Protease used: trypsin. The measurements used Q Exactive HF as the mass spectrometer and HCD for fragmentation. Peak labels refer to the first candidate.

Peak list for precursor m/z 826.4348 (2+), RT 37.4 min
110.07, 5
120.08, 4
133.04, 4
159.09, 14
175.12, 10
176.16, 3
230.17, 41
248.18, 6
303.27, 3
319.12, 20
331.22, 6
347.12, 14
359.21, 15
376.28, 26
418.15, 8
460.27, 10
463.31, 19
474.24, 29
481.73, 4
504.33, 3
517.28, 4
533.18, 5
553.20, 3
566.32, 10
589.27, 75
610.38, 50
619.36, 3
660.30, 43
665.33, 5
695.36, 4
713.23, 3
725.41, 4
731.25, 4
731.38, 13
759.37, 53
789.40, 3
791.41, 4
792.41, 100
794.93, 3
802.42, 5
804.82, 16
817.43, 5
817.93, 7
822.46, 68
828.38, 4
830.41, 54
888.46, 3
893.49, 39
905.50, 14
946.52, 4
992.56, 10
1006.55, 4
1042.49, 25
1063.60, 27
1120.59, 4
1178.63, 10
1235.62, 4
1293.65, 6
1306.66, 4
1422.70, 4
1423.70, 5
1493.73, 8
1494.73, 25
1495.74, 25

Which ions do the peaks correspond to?
120.08 -> Imm-F; 230.17 -> intact tag; 331.22 -> a1; 359.21 -> b1; 376.28 -> y1; 463.31 -> y2; 474.24 -> b2; 589.27 -> b3; 610.38 -> y3; 660.30 -> b4; 725.41 -> y4; 731.38 -> a5; 759.37 -> b5; 817.43 -> prec-H2O²⁺; 817.93 -> prec-H2O²⁺ M+1; 822.46 -> y5; 830.41 -> b6; 893.49 -> y6; 992.56 -> y7; 1042.49 -> b8; 1063.60 -> y8; 1178.63 -> y9; 1293.65 -> y10

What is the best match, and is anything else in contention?
(tmt)-EDDAVAPDFSK(tmt)
Estimated probability: 99%

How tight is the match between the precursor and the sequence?
Taking 826.4326 as the calculated m/z, the error equals +2.7 ppm.

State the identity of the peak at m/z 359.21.
m/z 359.21, ion b1, the first residue (E), charge 1+.

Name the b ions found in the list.
b1, b2, b3, b4, b5, b6 and b8.